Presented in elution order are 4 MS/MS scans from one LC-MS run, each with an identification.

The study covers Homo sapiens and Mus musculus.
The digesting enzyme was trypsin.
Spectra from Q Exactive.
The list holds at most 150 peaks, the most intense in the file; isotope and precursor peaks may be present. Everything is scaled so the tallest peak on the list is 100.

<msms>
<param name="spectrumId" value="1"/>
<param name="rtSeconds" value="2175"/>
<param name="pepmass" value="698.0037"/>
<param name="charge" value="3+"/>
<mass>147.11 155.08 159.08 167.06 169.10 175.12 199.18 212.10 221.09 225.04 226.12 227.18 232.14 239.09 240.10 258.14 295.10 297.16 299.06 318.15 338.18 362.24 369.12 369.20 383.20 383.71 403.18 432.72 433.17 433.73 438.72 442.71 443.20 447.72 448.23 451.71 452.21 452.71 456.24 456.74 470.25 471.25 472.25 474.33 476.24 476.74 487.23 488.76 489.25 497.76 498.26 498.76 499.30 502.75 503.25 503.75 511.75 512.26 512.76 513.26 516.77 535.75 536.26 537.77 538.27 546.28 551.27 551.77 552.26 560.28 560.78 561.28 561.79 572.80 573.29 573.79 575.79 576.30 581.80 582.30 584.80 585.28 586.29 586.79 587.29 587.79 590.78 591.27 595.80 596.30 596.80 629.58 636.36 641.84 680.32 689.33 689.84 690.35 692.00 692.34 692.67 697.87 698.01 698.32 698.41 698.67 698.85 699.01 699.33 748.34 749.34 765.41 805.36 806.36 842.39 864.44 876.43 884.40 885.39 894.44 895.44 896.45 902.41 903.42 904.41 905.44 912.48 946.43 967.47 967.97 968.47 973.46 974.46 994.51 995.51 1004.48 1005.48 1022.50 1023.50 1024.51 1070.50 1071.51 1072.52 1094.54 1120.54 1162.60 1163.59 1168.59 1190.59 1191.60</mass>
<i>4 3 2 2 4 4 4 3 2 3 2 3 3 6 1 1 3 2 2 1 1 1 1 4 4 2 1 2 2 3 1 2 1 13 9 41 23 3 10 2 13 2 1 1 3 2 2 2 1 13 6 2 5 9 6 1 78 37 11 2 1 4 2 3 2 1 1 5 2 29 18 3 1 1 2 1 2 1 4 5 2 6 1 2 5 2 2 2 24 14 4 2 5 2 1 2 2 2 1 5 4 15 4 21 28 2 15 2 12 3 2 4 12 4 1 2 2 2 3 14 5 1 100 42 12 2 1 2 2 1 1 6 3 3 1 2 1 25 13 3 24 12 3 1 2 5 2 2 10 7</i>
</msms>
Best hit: ASALRHEEQPAPGYDTHGR
ID confidence: firm, 99%
Monoisotopic mass: 2090.9882 Da
Backbone bonds with an ion: 15 of 18
Taxon: Homo sapiens
Explained peaks: y(1) at 175.12 | y(2) at 232.14 | y(3) at 369.20 | y(4) at 470.25 | y(5) at 585.28 | y(6) at 748.34 | y(7) at 805.36 | y(7)++ at 403.18 | y(8) at 902.41 | y(8)++ at 451.71 | y(9) at 973.46 | y(9)++ at 487.23 | y(10) at 1070.50 | y(10)++ at 535.75 | y(17)++ at 967.47 | b(2) at 159.08 | b(5) at 499.30 | b(6) at 636.36 | b(7) at 765.41 | b(7)++ at 383.20 | b(8) at 894.44 | b(8)++ at 447.72 | b(9) at 1022.50 | b(9)++ at 511.75 | b(10)++ at 560.28 | b(11) at 1190.59 | b(11)++ at 595.80 | y(8)-H2O at 884.40 | y(8)-NH3 at 885.39 | y(8)-H2O++ at 442.71 | y(8)-NH3++ at 443.20 | y(11)-H2O++ at 590.78 | b(3)-H2O at 212.10 | b(8)-H2O at 876.43 | b(8)-H2O++ at 438.72 | b(9)-H2O at 1004.48 | b(9)-H2O++ at 502.75 | b(10)-H2O++ at 551.27 | b(10)-NH3++ at 551.77 | b(11)-H2O++ at 586.79 | b(11)-NH3++ at 587.29 | a(9) at 994.51 | a(11) at 1162.60 | prec-H2O+++ at 692.00 | prec-NH3+++ at 692.34 | prec+++ at 698.01 | int. PG at 155.08 | int. PA at 169.10 | int. QP at 226.12 | int. QPA at 297.16 | int. PGY at 318.15 | int. PGYD at 433.17 | b(7)++ 13C at 383.71 | b(8)++ 13C at 448.23 | y(8)++ 13C at 452.21 | y(8)++ 13C2 at 452.71 | y(4) 13C at 471.25 | b(9)-H2O++ 13C at 503.25 | b(9)-H2O++ 13C2 at 503.75 | b(9)++ 13C at 512.26 | b(9)++ 13C2 at 512.76 | b(9)++ 13C3 at 513.26 | y(10)++ 13C at 536.26 | b(10)++ 13C at 560.78 | b(10)++ 13C2 at 561.28 | b(10)++ 13C3 at 561.79 | y(5) 13C at 586.29 | b(11)-NH3++ 13C at 587.79 | b(11)++ 13C at 596.30 | b(11)++ 13C2 at 596.80 | prec-NH3+++ 13C at 692.67 | y(6) 13C at 749.34 | y(7) 13C at 806.36 | b(8) 13C at 895.44 | b(8) 13C2 at 896.45 | y(8) 13C at 903.42 | y(8) 13C2 at 904.41 | y(17)++ 13C at 967.97 | y(17)++ 13C2 at 968.47 | y(9) 13C at 974.46 | a(9) 13C at 995.51 | b(9)-H2O 13C at 1005.48 | b(9) 13C at 1023.50 | b(9) 13C2 at 1024.51 | y(10) 13C at 1071.51 | y(10) 13C2 at 1072.52 | a(11) 13C at 1163.59 | b(11) 13C at 1191.60

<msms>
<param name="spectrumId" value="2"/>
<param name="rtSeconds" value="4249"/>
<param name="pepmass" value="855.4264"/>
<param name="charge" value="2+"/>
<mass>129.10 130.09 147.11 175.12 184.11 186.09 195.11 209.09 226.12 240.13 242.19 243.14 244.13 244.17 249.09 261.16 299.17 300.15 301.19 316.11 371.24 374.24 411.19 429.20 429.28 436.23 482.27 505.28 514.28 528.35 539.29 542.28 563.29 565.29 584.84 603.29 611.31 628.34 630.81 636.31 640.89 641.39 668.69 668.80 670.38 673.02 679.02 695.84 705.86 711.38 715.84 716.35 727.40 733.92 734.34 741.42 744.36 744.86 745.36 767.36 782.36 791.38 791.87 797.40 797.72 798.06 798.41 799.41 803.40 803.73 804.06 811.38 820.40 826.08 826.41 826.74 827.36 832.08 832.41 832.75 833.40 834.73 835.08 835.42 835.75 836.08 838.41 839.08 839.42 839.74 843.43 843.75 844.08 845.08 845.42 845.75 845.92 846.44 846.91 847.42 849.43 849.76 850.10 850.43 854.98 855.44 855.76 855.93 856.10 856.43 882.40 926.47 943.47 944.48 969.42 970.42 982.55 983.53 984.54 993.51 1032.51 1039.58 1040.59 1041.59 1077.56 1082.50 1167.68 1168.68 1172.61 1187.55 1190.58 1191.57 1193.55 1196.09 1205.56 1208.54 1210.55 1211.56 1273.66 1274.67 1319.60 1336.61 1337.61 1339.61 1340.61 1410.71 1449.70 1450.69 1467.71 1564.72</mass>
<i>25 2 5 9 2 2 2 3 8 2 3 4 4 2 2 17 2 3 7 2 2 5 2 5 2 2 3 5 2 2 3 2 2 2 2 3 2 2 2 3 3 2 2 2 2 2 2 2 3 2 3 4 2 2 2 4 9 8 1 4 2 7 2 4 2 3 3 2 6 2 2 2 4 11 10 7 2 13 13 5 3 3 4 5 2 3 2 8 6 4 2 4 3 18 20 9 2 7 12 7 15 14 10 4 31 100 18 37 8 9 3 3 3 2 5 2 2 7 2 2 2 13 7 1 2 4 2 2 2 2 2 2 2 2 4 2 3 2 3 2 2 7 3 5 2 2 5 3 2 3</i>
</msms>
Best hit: KNKEQLSDMMMINK
ID confidence: firm, 99%
Monoisotopic mass: 1708.8310 Da
Backbone bonds with an ion: 13 of 13
Explained peaks: y(1) at 147.11 | y(2) at 261.16 | y(3) at 374.24 | y(4) at 505.28 | y(5) at 636.31 | y(6) at 767.36 | y(7) at 882.40 | y(8) at 969.42 | y(9) at 1082.50 | y(10) at 1210.55 | y(11) at 1339.61 | y(12) at 1467.71 | y(13)++ at 791.38 | b(2) at 243.14 | b(3) at 371.24 | b(5) at 628.34 | b(6) at 741.42 | b(8) at 943.47 | b(10) at 1205.56 | b(10)++ at 603.29 | b(11) at 1336.61 | b(11)++ at 668.80 | b(12) at 1449.70 | b(13)++ at 782.36 | y(1)-H2O at 129.10 | y(1)-NH3 at 130.09 | y(2)-NH3 at 244.13 | y(10)-NH3 at 1193.55 | y(13)-NH3 at 1564.72 | b(2)-NH3 at 226.12 | b(4)-H2O at 482.27 | b(5)-NH3 at 611.31 | b(8)-NH3 at 926.47 | b(10)-H2O at 1187.55 | b(11)-NH3 at 1319.60 | b(12)-H2O++ at 716.35 | prec-NH3++ at 846.91 | prec-NH3++ 13C at 847.42 | y(8) 13C at 970.42 | y(10) 13C at 1211.56 | b(11) 13C at 1337.61 | y(11) 13C at 1340.61

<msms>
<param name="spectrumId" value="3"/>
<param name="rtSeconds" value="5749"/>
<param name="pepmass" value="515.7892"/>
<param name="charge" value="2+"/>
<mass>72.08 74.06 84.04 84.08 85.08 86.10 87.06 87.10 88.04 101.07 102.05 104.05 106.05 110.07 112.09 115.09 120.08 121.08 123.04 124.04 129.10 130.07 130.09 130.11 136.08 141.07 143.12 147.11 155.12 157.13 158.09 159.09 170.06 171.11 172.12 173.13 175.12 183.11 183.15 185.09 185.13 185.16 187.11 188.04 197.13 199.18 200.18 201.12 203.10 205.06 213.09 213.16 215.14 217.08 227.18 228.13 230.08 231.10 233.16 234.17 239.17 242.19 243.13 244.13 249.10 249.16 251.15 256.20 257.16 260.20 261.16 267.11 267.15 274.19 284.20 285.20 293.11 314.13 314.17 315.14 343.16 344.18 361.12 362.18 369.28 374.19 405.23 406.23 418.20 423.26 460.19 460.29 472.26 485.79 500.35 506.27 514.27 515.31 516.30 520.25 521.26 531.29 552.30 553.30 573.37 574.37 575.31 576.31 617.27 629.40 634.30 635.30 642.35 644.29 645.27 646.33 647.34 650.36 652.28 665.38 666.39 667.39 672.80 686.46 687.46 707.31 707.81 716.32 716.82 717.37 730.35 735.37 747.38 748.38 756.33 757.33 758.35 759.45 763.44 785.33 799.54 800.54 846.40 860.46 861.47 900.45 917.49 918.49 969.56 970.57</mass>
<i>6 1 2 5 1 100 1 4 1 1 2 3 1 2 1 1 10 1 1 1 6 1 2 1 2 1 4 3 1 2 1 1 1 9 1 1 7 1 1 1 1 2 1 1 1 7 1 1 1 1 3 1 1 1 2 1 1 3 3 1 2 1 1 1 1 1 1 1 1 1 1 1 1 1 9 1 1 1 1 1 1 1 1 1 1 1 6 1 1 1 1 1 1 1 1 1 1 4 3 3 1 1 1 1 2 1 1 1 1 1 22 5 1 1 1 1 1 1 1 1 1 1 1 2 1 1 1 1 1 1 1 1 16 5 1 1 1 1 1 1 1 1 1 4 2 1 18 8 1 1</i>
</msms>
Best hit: IGLINDMVR
ID confidence: firm, 99%
Monoisotopic mass: 1029.5641 Da
Backbone bonds with an ion: 8 of 8
Explained peaks: y(1) at 175.12 | y(2) at 274.19 | y(3) at 405.23 | y(4) at 520.25 | y(5) at 634.30 | y(6) at 747.38 | y(6)++ at 374.19 | y(7) at 860.46 | y(8) at 917.49 | b(2) at 171.11 | b(3) at 284.20 | y(1)-NH3 at 158.09 | y(2)-NH3 at 257.16 | y(5)-NH3 at 617.27 | y(6)-NH3 at 730.35 | y(8)-NH3 at 900.45 | a(2) at 143.12 | a(3) at 256.20 | int. LI-CO at 199.18 | int. LI at 227.18 | int. IN at 228.13 | int. ND at 230.08 | int. IND at 343.16 | int. NDM at 361.12 | int. NDMV at 460.19 | immonium V at 72.08 | immonium L/I at 86.10 | immonium N at 87.06 | immonium D at 88.04 | immonium M at 104.05 | immonium R-NH3 at 112.09 | immonium L/I 13C at 87.10 | b(2) 13C at 172.12 | int. LI-CO 13C at 200.18 | b(3) 13C at 285.20 | y(3) 13C at 406.23 | y(4) 13C at 521.26 | y(5) 13C at 635.30 | y(6) 13C at 748.38 | y(7) 13C at 861.47 | y(8) 13C at 918.49

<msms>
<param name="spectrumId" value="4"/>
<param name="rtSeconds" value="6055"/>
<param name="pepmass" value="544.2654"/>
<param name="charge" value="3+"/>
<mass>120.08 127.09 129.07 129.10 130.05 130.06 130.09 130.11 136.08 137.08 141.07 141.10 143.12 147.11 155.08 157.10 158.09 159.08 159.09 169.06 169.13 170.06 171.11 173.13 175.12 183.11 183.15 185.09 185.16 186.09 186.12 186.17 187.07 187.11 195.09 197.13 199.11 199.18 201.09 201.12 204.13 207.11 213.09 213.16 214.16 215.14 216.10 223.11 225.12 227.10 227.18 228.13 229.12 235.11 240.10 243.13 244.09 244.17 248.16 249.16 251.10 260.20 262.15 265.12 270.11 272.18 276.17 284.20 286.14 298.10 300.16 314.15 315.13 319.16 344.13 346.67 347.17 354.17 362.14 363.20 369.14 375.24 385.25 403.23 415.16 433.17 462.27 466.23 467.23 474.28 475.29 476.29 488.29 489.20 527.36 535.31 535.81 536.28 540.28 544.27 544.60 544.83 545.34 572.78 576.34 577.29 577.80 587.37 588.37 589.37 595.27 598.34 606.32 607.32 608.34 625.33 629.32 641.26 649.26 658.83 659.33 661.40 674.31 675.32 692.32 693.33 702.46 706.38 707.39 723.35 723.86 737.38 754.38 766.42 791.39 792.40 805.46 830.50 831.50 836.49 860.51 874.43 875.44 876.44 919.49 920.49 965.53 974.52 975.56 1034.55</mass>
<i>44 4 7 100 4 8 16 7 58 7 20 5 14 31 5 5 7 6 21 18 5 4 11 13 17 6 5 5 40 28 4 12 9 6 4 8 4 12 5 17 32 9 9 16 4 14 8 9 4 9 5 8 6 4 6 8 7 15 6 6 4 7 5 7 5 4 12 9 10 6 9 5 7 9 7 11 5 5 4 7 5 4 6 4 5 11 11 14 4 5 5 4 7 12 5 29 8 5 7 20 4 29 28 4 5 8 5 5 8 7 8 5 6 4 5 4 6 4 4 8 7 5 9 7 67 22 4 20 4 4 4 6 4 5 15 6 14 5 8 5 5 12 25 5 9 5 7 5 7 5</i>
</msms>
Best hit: ANEYSFKVPEFDGK
ID confidence: firm, 99%
Monoisotopic mass: 1629.7675 Da
Backbone bonds with an ion: 10 of 13
Explained peaks: y(1) at 147.11 | y(2) at 204.13 | y(3) at 319.16 | y(4) at 466.23 | y(5) at 595.27 | y(6) at 692.32 | y(6)++ at 346.67 | y(7) at 791.39 | y(8) at 919.49 | y(11)++ at 658.83 | y(12)++ at 723.35 | b(2) at 186.09 | b(3) at 315.13 | y(1)-H2O at 129.10 | y(1)-NH3 at 130.09 | y(2)-H2O at 186.12 | y(2)-NH3 at 187.11 | y(6)-H2O at 674.31 | b(2)-NH3 at 169.06 | b(3)-NH3 at 298.10 | a(2) at 158.09 | prec+++ at 544.27 | int. SFK at 363.20 | int. FKV at 375.24 | int. SFKV at 462.27 | int. PEFD at 489.20 | immonium F at 120.08 | immonium Y at 136.08 | immonium Y 13C at 137.08 | y(6)++ 13C at 347.17 | y(4) 13C at 467.23 | prec+++ 13C at 544.60 | y(11)++ 13C at 659.33 | y(6)-H2O 13C at 675.32 | y(6) 13C at 693.33 | y(7) 13C at 792.40 | y(8) 13C at 920.49